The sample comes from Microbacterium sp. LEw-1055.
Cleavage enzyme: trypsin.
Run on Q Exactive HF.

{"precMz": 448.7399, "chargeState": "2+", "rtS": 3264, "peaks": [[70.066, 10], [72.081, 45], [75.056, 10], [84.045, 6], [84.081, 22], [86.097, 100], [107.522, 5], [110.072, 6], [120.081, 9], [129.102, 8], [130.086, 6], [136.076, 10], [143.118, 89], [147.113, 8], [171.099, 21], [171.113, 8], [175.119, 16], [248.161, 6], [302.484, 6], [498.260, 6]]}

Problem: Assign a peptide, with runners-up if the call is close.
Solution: GILDSYTK [confident]

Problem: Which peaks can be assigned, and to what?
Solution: 84.081 is K-NH3 immonium; 86.097 is L/I immonium; 129.102 is y1-H2O; 130.086 is y1-NH3; 136.076 is Y immonium; 143.118 is a2; 147.113 is y1; 171.113 is b2; 248.161 is y2; 498.260 is y4

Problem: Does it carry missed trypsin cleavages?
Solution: No missed cleavages.

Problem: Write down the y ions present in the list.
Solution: y1, y2 and y4.

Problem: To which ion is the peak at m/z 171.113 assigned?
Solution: It is b2 at m/z 171.113: the first 2 residues (GI), charge 1+.